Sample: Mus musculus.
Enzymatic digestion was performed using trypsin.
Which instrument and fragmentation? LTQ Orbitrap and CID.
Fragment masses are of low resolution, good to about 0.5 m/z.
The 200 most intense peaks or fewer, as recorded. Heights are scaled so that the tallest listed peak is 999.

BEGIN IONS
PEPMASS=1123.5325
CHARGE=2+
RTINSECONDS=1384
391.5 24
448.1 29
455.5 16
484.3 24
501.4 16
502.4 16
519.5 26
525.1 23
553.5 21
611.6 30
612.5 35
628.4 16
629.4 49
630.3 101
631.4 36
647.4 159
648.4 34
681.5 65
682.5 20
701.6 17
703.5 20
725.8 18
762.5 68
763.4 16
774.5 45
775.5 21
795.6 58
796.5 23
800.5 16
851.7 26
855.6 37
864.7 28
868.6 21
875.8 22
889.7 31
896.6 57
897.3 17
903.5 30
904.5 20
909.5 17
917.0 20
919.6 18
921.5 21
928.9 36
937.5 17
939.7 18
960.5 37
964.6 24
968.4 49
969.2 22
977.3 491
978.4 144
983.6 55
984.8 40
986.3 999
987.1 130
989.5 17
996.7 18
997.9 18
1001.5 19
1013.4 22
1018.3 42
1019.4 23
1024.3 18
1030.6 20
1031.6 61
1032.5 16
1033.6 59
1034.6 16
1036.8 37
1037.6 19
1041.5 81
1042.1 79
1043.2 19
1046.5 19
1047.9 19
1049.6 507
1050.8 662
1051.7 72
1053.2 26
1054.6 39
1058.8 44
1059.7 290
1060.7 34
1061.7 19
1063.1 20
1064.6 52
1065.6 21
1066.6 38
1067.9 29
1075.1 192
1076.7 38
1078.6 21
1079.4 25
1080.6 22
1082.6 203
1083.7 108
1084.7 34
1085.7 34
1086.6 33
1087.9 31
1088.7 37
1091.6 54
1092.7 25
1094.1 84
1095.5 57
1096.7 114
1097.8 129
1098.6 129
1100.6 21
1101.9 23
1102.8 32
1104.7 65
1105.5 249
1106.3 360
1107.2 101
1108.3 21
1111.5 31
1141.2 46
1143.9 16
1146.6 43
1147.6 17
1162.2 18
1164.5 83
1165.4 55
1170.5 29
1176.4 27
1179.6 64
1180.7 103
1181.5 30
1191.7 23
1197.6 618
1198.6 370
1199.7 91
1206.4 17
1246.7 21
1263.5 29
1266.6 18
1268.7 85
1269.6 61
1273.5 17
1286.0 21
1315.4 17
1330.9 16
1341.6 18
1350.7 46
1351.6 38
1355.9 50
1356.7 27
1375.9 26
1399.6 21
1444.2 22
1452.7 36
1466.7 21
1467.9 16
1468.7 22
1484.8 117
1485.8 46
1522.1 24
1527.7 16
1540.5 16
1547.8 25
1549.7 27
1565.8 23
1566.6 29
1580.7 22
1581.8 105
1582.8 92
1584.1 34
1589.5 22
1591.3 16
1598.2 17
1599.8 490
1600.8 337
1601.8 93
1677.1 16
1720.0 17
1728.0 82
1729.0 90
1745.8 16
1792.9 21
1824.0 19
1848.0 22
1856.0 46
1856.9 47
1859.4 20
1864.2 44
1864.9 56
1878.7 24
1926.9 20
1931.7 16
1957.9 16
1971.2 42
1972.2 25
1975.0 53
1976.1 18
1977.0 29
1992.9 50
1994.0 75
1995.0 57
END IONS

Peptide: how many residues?
A total of 20 residues.

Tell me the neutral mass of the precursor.
The value is 2245.050 Da, the product of (m/z − 1.00728) and 2.

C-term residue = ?
Lysine (K)

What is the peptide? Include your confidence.
* RPEAVQNTSVDASEDQKDEK (confidence 0.99)

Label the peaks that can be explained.
* 519.5 = y4
* 647.4 = y5
* 762.5 = y6
* 1049.6 = y9
* 1164.5 = y10
* 1350.7 = y12
* 1565.8 = y14
* 1792.9 = y16
* 1992.9 = y18
* 553.5 = b5
* 681.5 = b6
* 795.6 = b7
* 896.6 = b8
* 983.6 = b9
* 1082.6 = b10
* 1197.6 = b11
* 1268.7 = b12
* 1355.9 = b13
* 1484.8 = b14
* 1599.8 = b15
* 1728.0 = b16
* 1856.0 = b17
* 986.3 = b18²⁺
* 1050.8 = b19²⁺
* 629.4 = y5-H2O
* 630.3 = y5-NH3
* 960.5 = y8-H2O
* 1031.6 = y9-H2O
* 1146.6 = y10-H2O
* 1547.8 = y14-H2O
* 1975.0 = y18-H2O
* 1064.6 = b10-H2O
* 1179.6 = b11-H2O
* 1180.7 = b11-NH3
* 1581.8 = b15-H2O
* 1054.6 = a10
* 631.4 = y5-NH3+i
* 648.4 = y5+i
* 682.5 = b6+i
* 763.4 = y6+i
* 796.5 = b7+i
* 984.8 = b9+i
* 1083.7 = b10+i
* 1165.4 = y10+i
* 1181.5 = b11-NH3+i
* 1198.6 = b11+i
* 1269.6 = b12+i
* 1351.6 = y12+i
* 1356.7 = b13+i
* 1485.8 = b14+i
* 1600.8 = b15+i
* 1729.0 = b16+i
* 1856.9 = b17+i
* 1976.1 = y18-H2O+i
* 1994.0 = y18+i

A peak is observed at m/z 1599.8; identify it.
m/z 1599.8, ion b15, the first 15 residues (RPEAVQNTSVDASED), charge 1+.

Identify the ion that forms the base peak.
What appears at m/z 986.3 is b18²⁺, namely the first 18 residues (RPEAVQNTSVDASEDQKD), charge 2+.

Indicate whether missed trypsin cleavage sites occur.
1; cleavage was missed after K17.